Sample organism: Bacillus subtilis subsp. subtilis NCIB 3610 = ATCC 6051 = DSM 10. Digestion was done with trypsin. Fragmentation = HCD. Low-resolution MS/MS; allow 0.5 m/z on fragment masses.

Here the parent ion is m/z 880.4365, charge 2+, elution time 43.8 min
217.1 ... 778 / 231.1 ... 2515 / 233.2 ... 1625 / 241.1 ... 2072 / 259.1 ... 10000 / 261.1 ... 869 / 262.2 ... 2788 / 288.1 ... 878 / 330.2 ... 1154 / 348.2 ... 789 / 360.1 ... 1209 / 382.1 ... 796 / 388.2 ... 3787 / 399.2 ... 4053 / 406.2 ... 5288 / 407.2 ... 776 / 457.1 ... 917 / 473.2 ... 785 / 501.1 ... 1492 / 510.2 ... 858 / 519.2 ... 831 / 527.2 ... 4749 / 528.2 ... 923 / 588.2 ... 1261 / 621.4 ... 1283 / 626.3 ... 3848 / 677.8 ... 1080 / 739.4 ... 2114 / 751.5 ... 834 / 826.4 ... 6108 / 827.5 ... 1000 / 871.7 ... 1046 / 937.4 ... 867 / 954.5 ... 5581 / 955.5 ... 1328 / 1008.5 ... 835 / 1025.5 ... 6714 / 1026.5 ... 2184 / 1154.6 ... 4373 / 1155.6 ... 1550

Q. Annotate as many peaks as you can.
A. {"262.2": "y2", "399.2": "y3", "527.2": "y4", "626.3": "y5", "739.4": "y6", "826.4": "y7", "954.5": "y8", "1025.5": "y9", "1154.6": "y10", "621.4": "y11(2+)", "677.8": "y12(2+)", "751.5": "y13(2+)", "259.1": "b2", "406.2": "b3", "519.2": "b4", "382.1": "y3-NH3", "510.2": "y4-NH3", "937.4": "y8-NH3", "1008.5": "y9-NH3", "241.1": "b2-H2O", "388.2": "b3-H2O", "501.1": "b4-H2O", "588.2": "b5-H2O", "231.1": "a2", "871.7": "precursor-H2O(2+)", "407.2": "b3 isotope", "528.2": "y4 isotope", "827.5": "y7 isotope", "955.5": "y8 isotope", "1026.5": "y9 isotope", "1155.6": "y10 isotope"}

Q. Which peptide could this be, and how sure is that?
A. EEFLSEAQSLVQHSR
Match probability: 99%

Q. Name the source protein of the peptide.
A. Putative monooxygenase YcnE (ycnE, P94425), residues 16 to 30.